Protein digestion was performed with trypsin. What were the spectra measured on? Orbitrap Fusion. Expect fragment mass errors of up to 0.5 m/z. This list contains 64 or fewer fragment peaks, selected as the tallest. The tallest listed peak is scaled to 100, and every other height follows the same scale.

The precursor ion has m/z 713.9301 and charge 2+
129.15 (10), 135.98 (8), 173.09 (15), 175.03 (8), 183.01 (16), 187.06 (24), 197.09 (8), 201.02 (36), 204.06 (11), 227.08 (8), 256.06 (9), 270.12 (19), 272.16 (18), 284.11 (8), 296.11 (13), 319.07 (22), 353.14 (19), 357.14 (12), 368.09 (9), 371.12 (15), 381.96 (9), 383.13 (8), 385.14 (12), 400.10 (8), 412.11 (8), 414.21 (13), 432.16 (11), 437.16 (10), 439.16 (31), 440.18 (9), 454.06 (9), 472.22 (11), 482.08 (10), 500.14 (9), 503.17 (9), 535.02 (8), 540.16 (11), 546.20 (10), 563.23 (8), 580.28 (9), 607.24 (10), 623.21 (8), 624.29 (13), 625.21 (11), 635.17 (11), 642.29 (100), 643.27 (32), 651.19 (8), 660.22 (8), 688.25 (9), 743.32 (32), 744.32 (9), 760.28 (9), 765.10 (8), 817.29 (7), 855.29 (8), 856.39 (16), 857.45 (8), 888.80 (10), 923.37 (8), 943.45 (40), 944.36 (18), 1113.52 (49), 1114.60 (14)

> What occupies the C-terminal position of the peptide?
Lysine, symbol K.

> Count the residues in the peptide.
It has 14 residues.

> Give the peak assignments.
204.06: y2+ | 319.07: y3+ | 432.16: y4+ | 642.29: y6+ | 743.32: y7+ | 856.39: y8+ | 943.45: y9+ | 472.22: y9++ | 1113.52: y11+ | 201.02: b2+ | 371.12: b4+ | 187.06: y2-NH3+ | 624.29: y6-H2O+ | 183.01: b2-H2O+ | 296.11: b3-H2O+ | 353.14: b4-H2O+ | 173.09: a2+ | 643.27: y6+ isotope | 744.32: y7+ isotope | 857.45: y8+ isotope | 944.36: y9+ isotope | 1114.60: y11+ isotope

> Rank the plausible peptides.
{"VTIGLSLTPLLDGK": 0.99}

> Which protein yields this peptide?
ATP-dependent zinc metalloprotease FtsH (ftsH, Q10ZF7), residues 443 to 456.

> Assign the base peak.
Ion: y6+. m/z: 642.29. Corresponds to the last 6 residues (PLLDGK), charge 1+.

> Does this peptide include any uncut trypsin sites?
Zero missed sites.

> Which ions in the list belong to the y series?
y2, y3, y4, y6, y7, y8, y9 and y11.